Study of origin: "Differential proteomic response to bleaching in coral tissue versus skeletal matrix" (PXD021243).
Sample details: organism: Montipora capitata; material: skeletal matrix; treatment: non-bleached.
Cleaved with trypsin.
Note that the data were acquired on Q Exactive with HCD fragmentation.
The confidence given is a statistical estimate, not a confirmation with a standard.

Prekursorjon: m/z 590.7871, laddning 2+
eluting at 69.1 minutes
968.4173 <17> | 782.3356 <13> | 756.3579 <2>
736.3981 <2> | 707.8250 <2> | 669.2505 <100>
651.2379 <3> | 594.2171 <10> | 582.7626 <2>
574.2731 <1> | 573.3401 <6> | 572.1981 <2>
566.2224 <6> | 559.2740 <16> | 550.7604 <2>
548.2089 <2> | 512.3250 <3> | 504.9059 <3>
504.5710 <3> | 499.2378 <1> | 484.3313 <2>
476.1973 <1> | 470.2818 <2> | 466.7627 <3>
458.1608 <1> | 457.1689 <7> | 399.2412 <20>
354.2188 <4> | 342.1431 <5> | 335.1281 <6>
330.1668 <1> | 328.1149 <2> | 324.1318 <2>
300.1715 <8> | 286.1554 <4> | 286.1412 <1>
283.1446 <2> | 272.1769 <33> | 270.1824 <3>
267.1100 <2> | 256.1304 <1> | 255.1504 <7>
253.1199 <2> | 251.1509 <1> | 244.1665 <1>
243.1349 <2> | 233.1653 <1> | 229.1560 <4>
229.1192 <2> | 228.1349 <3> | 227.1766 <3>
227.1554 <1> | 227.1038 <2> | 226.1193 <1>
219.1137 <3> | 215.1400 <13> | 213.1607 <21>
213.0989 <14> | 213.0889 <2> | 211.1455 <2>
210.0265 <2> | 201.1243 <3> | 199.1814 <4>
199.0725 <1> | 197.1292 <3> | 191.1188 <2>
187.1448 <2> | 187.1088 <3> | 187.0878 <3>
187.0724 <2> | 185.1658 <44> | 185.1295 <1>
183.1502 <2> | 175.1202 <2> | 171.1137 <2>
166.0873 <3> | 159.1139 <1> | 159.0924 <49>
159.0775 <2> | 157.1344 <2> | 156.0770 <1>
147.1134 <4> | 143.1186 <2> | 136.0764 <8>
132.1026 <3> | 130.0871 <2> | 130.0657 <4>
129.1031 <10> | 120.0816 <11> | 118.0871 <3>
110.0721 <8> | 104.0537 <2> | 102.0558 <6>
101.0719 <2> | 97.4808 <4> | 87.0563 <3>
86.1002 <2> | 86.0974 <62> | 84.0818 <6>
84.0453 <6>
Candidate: LVWIPDDEHG - confident, 99%
PTMs: none
Calculated monoisotopic mass: 1179.5560 Da
Precursor mass error: +3.1 ppm
Explained intensity: 68%
Bonds covered: 7 of 9
Cleavage: one end was not made by the enzyme
Order not fixed by the main ion series: L1-V2, H9-G10
Peak identities:
- y(2)+, 213.0989
- y(3)+, 342.1431
- y(4)+, 457.1689
- y(5)+, 572.1981
- y(6)+, 669.2505
- y(6)++, 335.1281
- y(7)+, 782.3356
- y(8)+, 968.4173
- b(2)+, 213.1607
- b(3)+, 399.2412
- b(4)+, 512.3250
- y(3)-H2O+, 324.1318
- y(6)-H2O+, 651.2379
- a(2)+, 185.1658
- a(4)+, 484.3313
- internal IP-CO, 183.1502
- internal IP, 211.1455
- internal PD, 213.0889
- internal EH, 267.1100
- internal WI-CO, 272.1769
- internal VW, 286.1554
- internal WI, 300.1715
- internal PDD, 328.1149
- internal PDDEH, 594.2171
- imm E-H2O, 84.0453
- imm L/I, 86.0974
- imm E, 102.0558
- imm H, 110.0721
- imm W, 159.0924